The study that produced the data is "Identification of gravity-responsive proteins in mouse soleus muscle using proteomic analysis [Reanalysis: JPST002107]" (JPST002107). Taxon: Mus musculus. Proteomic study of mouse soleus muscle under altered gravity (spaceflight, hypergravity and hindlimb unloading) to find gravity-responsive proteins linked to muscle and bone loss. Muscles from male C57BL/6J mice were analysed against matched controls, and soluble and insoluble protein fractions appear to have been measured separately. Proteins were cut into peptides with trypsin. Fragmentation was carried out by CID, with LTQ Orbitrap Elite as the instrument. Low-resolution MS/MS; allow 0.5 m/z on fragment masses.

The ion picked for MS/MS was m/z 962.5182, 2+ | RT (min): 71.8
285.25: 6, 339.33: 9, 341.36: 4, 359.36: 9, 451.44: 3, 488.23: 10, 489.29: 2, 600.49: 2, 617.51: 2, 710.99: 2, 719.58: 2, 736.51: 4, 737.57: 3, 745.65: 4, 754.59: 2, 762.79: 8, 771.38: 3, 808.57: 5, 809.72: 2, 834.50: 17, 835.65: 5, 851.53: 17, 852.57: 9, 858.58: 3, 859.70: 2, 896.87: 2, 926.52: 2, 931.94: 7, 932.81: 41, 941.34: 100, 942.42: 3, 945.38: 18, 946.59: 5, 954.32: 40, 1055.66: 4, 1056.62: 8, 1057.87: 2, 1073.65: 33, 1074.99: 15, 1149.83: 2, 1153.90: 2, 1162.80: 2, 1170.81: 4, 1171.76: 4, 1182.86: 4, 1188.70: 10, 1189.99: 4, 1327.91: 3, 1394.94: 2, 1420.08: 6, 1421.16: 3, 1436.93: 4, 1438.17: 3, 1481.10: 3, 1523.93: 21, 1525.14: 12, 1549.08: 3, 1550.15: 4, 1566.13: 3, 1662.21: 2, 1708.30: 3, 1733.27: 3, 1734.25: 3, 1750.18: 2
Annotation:
1073.65 → y9
1523.93 → y13-NH3
945.38 → y8
834.50 → b7-NH3
851.53 → b7
488.23 → y4
1188.70 → y10
852.57 → b7 isotope
359.36 → y3
1056.62 → y9-NH3
285.25 → b2
835.65 → b7-NH3 isotope
736.51 → b6
745.65 → y6
341.36 → y3-H2O
1055.66 → y9-H2O
1436.93 → b12
858.58 → y7
737.57 → b6 isotope
617.51 → y5
1162.80 → b10-NH3
719.58 → b6-NH3
489.29 → y4 isotope
859.70 → y7 isotope
Interpretation: (carb)-QLVPVRDQSLQEELAR
Reliability: probable
Formula: C81H138N26O28
Mass error: +2.3 ppm
Share of listed intensity explained: 38%
Bond coverage: 9 of 15
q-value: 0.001
Source protein: Alpha-actinin-2 (Actn2, Q9JI91)
Organism: Mus musculus
Observed mass: 1923.022 Da
Order not fixed by the main ion series: Q1-L2, V3-R6, L14-R16